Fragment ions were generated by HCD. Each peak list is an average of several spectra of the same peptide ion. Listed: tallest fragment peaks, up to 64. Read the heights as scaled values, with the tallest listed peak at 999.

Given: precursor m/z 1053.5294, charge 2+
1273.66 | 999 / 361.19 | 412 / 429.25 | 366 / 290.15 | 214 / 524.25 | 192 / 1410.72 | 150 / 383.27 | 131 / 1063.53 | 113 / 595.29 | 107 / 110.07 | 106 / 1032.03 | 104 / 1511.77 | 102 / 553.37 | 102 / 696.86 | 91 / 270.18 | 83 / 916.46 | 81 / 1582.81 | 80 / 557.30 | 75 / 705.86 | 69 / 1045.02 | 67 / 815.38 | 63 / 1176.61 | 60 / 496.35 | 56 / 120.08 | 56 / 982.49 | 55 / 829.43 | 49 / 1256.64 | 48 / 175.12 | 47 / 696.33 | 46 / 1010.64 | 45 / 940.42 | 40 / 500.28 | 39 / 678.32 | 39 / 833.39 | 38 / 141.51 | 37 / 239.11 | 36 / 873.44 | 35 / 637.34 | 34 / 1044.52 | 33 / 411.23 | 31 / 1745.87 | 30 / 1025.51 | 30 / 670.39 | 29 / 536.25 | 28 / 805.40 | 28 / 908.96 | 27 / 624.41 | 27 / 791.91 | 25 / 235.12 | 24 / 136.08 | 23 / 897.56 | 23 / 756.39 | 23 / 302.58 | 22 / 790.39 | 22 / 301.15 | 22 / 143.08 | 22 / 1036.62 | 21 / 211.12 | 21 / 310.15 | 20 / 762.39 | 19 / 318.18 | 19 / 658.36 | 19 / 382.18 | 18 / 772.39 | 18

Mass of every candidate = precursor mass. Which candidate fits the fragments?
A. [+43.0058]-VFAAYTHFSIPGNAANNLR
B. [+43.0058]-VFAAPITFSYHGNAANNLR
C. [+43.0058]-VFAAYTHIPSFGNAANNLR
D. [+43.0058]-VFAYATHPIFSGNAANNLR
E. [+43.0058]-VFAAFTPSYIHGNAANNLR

Candidate D.

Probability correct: 0.99
Interpreted peaks: {"110.07": "H immonium", "120.08": "F immonium", "136.08": "Y immonium", "143.08": "b1", "175.12": "y1", "211.12": "int. TH-CO", "235.12": "int. HP", "239.11": "int. TH", "290.15": "b2", "310.15": "int. ATH", "361.19": "b3", "382.18": "int. FAY", "524.25": "b4", "595.29": "b5", "637.34": "y12++", "658.36": "y6", "678.32": "b6-H2O", "696.33": "b6", "696.86": "y13-H2O++", "705.86": "y13++", "756.39": "y14++", "791.91": "y15++", "805.40": "a7", "815.38": "b7-H2O", "829.43": "y8", "833.39": "b7", "873.44": "y16++", "908.96": "y17++", "916.46": "y9", "982.49": "y18++", "1025.51": "b9-H2O", "1044.52": "p-H2O++", "1045.02": "p-NH3++", "1063.53": "y10", "1176.61": "y11", "1256.64": "y12-NH3", "1273.66": "y12", "1410.72": "y13", "1511.77": "y14", "1582.81": "y15", "1745.87": "y16"}